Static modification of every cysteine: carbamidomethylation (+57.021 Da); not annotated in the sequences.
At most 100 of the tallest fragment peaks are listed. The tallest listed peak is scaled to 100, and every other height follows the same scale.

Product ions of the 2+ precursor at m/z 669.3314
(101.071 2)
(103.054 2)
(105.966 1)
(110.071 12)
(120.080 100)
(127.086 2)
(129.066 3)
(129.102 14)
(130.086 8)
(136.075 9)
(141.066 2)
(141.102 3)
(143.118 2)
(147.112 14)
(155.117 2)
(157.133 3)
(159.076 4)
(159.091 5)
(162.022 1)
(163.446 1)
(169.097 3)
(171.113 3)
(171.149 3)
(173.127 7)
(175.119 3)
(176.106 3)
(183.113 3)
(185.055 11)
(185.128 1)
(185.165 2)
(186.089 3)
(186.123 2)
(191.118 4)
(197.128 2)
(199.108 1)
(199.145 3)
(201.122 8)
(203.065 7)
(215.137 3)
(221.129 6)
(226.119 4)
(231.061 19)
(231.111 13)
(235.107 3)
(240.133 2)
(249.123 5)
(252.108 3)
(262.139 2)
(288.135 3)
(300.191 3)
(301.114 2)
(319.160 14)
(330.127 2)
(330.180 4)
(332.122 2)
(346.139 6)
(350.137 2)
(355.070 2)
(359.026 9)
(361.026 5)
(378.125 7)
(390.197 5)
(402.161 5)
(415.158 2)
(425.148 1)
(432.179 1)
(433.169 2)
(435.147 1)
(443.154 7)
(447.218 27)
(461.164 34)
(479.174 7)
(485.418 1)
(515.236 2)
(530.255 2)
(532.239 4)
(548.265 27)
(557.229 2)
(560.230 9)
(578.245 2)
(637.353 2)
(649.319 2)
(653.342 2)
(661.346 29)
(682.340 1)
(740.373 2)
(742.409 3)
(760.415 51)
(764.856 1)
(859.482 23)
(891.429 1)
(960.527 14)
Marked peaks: 147.112 y1 +K, 262.139 y2 +D, 319.160 y3 +G, 390.197 y4 +A, 447.218 y5 +G, 548.265 y6 +T, 661.346 y7 +L, 760.415 y8 +V, 859.482 y9 +V, 960.527 y10 +T, 231.061 b2 +DD, 378.125 b3 +F, 479.174 b4 +T, 578.245 b5 +V, 891.429 b8 +VLT, 129.102 y1-H2O, 130.086 y1-NH3, 530.255 y6-H2O, 742.409 y8-H2O, 461.164 b4-H2O, 560.230 b5-H2O, 203.065 a2, 350.137 a3, 101.071 internal-GA-CO, 129.066 internal-GA, 141.066 internal-TG-H2O, 159.076 internal-TG, 171.149 internal-VV-CO, 173.127 internal-TV-CO, 183.113 internal-TV-H2O, 197.128 internal-LT-H2O, 199.145 internal-VV, 201.122 internal-TV, 215.137 internal-LT, 221.129 internal-FT-CO, 231.111 internal-FT-H2O, 249.123 internal-FT, 300.191 internal-TVV, 301.114 internal-GAGD, 120.080 imm. F
Peptide: DDFTVVLTGAGDK (0.99)
Chemical formula: C58H92N14O22
Precursor error: -2.1 ppm
Share of listed intensity explained: 75%
Neutral mass: 1336.648 Da

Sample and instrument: The sample was digested using trypsin. MS instrument: Q Exactive. Note that fragments of known charge are reported as if singly charged.